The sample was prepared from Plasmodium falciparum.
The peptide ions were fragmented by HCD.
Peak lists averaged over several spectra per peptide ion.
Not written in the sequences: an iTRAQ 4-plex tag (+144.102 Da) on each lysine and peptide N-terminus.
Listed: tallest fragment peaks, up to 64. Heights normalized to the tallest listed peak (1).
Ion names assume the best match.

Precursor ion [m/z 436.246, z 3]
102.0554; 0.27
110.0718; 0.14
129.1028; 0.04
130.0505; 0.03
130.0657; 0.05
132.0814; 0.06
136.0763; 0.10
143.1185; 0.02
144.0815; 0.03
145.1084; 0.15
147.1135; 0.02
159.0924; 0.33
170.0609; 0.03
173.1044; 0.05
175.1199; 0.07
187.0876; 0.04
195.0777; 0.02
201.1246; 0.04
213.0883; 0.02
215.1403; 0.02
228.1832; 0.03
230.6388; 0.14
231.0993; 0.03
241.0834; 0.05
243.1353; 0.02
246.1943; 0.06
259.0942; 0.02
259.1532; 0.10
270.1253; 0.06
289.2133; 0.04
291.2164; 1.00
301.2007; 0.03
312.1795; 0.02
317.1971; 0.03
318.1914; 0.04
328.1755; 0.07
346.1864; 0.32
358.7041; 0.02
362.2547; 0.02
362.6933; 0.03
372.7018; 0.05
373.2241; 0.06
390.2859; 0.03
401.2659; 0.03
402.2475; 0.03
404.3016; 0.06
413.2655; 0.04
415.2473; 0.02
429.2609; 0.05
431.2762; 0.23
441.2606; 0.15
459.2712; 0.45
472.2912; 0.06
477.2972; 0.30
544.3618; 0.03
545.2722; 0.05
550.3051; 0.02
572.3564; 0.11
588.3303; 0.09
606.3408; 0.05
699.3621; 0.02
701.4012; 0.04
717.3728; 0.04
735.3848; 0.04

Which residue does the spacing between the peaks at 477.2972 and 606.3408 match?
Observed 129.0436, residue mass 129.0426, matched to glutamate (E).

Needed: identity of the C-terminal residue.
K, that is, lysine.

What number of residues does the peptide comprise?
Length: 8 residues.

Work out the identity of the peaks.
y1 = 291.2164, y2 = 477.2972, y3 = 606.3408, y4 = 735.3848, b1 = 259.1532, b2 = 346.1864, b3 = 459.2712, b4 = 572.3564, b5 = 701.4012, y2-NH3++ = 230.6388, y3-H2O = 588.3303, y4-H2O = 717.3728, b2-H2O = 328.1755, b3-H2O = 441.2606, a2 = 318.1914, a3 = 431.2762, a4 = 544.3618, int(SL) = 201.1246, int(IE-CO) = 215.1403, int(EE-CO) = 231.0993, int(EE-H2O) = 241.0834, int(IE) = 243.1353, int(EE) = 259.0942, immonium E = 102.0554, immonium W = 159.0924, cleaved tag = 145.1084

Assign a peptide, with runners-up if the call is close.
1) NSLIEEWK (confidence 0.99)

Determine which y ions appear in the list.
y1, y2, y3 and y4.

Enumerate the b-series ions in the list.
b1, b2, b3, b4 and b5.

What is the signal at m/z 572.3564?
The signal at m/z 572.3564 corresponds to b4, namely the first 4 residues (NSLI), charge 1+.